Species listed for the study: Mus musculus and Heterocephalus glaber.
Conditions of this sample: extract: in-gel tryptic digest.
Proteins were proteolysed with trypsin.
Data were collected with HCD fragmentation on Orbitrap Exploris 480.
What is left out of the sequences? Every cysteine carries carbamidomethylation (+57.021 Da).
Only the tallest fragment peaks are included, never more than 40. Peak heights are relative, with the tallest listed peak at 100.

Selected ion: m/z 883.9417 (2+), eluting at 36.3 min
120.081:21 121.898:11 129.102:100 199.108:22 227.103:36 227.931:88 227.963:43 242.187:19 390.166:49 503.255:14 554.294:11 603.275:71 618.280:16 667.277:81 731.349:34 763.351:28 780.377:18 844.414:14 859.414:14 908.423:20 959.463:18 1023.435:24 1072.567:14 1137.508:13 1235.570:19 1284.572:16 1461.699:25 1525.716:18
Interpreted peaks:
129.102: y1-H2O
242.187: b2
390.166: PEY internal
503.255: PEYL internal
618.280: PEYLD internal
667.277: y5
731.349: y12-CH4SO²⁺
763.351: y12²⁺
780.377: y6
908.423: y7
1023.435: y8
1461.699: y12-CH4SO
1525.716: y12
Likeliest peptide: LKPEYLDQLPEM[Oxidation]M[Oxidation]K
Reliability: 90%
Also possible: none found
PTMs: oxidation on M12 and oxidation on M13; Precursor mass error: +3.3 ppm; Bond coverage: 5 of 13; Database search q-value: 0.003